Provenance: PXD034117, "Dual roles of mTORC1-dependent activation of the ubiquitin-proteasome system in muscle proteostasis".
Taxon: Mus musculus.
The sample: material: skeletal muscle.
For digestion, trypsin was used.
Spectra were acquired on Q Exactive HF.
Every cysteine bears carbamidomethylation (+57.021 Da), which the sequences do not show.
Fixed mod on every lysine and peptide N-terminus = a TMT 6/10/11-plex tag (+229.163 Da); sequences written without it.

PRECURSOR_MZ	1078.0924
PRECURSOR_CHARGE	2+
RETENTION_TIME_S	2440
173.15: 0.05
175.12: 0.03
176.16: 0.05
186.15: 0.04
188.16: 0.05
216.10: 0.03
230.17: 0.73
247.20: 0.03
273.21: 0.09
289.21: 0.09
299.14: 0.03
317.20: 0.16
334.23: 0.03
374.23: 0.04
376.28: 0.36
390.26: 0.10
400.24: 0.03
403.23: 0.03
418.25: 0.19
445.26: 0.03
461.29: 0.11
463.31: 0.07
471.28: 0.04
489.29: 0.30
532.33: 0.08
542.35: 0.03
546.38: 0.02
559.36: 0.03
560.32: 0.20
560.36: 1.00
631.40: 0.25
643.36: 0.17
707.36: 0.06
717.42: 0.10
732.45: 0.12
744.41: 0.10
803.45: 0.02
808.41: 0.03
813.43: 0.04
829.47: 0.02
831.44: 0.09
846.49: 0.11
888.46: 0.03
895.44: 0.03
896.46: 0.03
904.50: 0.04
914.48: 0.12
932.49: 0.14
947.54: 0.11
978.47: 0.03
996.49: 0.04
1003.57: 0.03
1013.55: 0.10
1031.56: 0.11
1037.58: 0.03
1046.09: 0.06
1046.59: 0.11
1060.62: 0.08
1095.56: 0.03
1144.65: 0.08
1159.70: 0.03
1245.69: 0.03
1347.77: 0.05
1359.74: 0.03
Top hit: STAAM(ox)TSTVLTNTAPSK [0.99]
Mass error: +4.4 ppm
Explained intensity: 83%
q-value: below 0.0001
Protein match: Mitochondrial antiviral-signaling protein (Mavs, Q8VCF0)
Protein's organism: Mus musculus
Observed mass: 2154.170 Da
Stretches of unproven order: none
Explained peaks:
216.10 internal TN
230.17 whole tag
289.21 a1
317.20 b1
376.28 y1
390.26 a2
400.24 b2-H2O
418.25 b2
461.29 a3
463.31 y2
471.28 b3-H2O
489.29 b3
532.33 a4
542.35 y3-H2O
560.32 b4
560.36 y3
631.40 y4
643.36 b5-CH4SO
707.36 b5
732.45 y5
744.41 b6-CH4SO
808.41 b6
829.47 y6-NH3
831.44 b7-CH4SO
846.49 y6
895.44 b7
932.49 b8-CH4SO
947.54 y7
978.47 b8-H2O
996.49 b8
1031.56 b9-CH4SO
1046.09 precursor-CH4SO^2
1046.59 precursor-CH4SO^2 iso1
1060.62 y8
1095.56 b9
1144.65 b10-CH4SO
1159.70 y9
1245.69 b11-CH4SO
1347.77 y11
1359.74 b12-CH4SO